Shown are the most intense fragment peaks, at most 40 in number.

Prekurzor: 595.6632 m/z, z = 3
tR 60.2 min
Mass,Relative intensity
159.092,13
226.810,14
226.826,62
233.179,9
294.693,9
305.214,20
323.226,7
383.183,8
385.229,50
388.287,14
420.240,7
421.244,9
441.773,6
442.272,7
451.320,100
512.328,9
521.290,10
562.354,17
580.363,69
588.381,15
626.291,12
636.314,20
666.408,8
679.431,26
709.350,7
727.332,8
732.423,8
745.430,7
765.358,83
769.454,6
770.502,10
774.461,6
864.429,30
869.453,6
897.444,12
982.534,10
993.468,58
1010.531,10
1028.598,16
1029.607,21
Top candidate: (tmtpro)-SEDQ(deam)VELVEK(tmtpro), 99%
Modified residues: a TMTpro tag on the N-terminus, deamidation on Q4 and a TMTpro tag on K10 | Formula: C65[13C]14H131N13[15N]4O28 | Monoisotopic mass: 1783.9701 Da | Precursor error: -1.3 ppm | Backbone bonds with an ion: 8 of 9 | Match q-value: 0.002
Marked peaks: y1 (451.320); y2 (580.363); y3 (679.431); b2 (521.290); b3 (636.314); b4 (765.358); b5 (864.429); b6 (993.468); y2-18 (562.354); whole tag (305.214)

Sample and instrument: Cleavage enzyme: trypsin. Mass spectrometer used: Orbitrap Fusion Lumos.